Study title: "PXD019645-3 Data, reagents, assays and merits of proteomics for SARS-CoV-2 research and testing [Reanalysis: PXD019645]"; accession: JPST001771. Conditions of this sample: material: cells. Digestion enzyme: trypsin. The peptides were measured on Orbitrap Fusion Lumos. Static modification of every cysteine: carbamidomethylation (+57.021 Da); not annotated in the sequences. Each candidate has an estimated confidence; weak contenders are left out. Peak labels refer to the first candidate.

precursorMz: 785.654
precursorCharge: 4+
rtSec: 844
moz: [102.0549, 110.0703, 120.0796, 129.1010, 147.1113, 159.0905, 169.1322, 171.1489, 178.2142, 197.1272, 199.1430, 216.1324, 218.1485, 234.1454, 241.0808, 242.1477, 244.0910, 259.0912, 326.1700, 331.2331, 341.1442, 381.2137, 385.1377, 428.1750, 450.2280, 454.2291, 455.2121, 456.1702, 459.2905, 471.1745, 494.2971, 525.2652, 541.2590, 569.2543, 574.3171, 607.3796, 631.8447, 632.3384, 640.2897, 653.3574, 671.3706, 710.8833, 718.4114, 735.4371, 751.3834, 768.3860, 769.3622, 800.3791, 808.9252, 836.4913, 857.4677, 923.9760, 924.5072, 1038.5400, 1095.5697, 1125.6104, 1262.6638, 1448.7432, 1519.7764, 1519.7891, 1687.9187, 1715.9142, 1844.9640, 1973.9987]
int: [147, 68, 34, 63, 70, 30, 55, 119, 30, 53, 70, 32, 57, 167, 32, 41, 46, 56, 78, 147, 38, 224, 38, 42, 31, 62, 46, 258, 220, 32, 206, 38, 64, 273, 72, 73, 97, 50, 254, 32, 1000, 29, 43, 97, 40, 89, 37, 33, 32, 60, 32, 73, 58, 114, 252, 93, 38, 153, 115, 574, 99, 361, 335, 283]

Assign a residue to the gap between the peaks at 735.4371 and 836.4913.
Observed 101.0542, residue mass 101.0477, matched to threonine (T).

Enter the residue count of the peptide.
28 residues in total.

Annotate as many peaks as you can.
ion	m/z
y1 +K	147.1113
y2 +S	234.1454
y3 +F	381.2137
y4 +L	494.2971
y5 +I	607.3796
y6 +Q	735.4371
y7 +T	836.4913
y9 +DS	1038.5400
y10 +G	1095.5697
b2 +VV	199.1430
b7	800.3791
b8 2+ +V	450.2280
b10 +LL	1125.6104
b11 +H	1262.6638
b11 2+	631.8447
b12 +W	1448.7432
b13 +A	1519.7891
b14 2+ +P	808.9252
b15 +V	1715.9142
b16 +E	1844.9640
b17 +E	1973.9987
y1-H2O	129.1010
y2-H2O	216.1324
y6-NH3	718.4114
b13-H2O 2+	751.3834
a2	171.1489
a15	1687.9187
internal PV-CO	169.1322
internal PV	197.1272
internal EE-H2O	241.0808
internal QI	242.1477
internal AGD	244.0910
internal EE	259.0912
internal PVE	326.1700
internal PVEE	455.2121
imm E	102.0549
imm H	110.0703
imm F	120.0796
imm W	159.0905

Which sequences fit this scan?
VVEKDNDVLLHWAPVEEAGDSTQILFSK (prob. 0.99)

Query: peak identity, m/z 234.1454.
m/z 234.1454 represents y2, namely the last 2 residues (SK), charge 1+.

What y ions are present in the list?
y1, y2, y3, y4, y5, y6, y7, y9 and y10.

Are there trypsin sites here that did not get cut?
n = 1; after K4.